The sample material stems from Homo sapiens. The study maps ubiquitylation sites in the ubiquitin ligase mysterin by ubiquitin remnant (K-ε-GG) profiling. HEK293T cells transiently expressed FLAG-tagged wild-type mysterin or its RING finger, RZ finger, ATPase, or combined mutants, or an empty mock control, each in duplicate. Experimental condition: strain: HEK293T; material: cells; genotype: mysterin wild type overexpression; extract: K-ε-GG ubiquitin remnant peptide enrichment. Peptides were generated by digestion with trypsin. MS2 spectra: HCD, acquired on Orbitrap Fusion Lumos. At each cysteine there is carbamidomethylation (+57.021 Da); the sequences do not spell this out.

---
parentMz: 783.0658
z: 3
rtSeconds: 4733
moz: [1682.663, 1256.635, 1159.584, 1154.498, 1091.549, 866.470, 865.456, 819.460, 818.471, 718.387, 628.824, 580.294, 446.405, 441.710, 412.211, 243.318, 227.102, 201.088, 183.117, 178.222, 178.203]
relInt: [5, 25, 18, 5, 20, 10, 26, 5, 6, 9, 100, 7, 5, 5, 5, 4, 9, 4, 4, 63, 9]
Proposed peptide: FGK[+114.0429]LSAFPEPPEDGTLLSEAK, probability 0.90
Molecular formula: C106H163N25O35; Mass error: +0.5 ppm; Cleavages seen: 4 of 20; From protein: Centrosomal protein of 131 kDa (CEP131, Q9UPN4); Order not fixed by the main ion series: F1-A6, P8-E9, P11-K21
Assigned peaks:
201.09 int EA
227.10 int PE
580.29 y11++
628.82 y12++
718.39 b6
865.46 b7
1091.55 b9
1159.58 y11
1256.64 y12